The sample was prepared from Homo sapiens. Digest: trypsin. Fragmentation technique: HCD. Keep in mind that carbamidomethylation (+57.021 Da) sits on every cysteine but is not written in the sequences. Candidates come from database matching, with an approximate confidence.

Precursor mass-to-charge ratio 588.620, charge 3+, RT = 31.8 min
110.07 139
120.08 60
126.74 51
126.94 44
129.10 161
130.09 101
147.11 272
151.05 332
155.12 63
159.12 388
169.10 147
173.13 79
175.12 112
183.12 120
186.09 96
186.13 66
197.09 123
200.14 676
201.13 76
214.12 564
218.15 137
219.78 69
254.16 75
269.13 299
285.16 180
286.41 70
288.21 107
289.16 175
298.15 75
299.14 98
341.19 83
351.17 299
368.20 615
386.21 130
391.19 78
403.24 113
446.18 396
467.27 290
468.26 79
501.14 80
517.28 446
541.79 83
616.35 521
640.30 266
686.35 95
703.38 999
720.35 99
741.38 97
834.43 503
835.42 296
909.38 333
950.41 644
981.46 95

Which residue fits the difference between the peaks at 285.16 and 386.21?
The interval measures 101.05 and matches threonine (T), residue mass 101.05.

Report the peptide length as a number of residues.
Peptide length = 17 residues.

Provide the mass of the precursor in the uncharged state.
Multiplying (m/z − 1.00728) by 3 gives a neutral mass of 1762.838 Da.

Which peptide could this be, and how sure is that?
VNATVPSNM(+15.99)MSVNGQAK
How sure: 0.90

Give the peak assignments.
y1-H2O 129.10; y1-NH3 130.09; y1 147.11; internal NA 186.09; a2 186.13; b2-NH3 197.09; y2-H2O 200.14; y2-NH3 201.13; b2 214.12; y2 218.15; b3 285.16; internal PSN 299.14; b4-H2O 368.20; b4 386.21; y4 403.24; internal PSNM(+15.99) 446.18; b5-H2O 467.27; y5 517.28; y6 616.35; y12^2+ 640.30; y7-NH3 686.35; y7 703.38; y8 834.43; y9 981.46

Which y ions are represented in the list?
y1, y2, y4, y5, y6, y7, y8, y9 and y12.

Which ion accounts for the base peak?
Ion y7 is the peak at m/z 703.38: the last 7 residues (SVNGQAK), charge 1+.

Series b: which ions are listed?
b2, b3 and b4.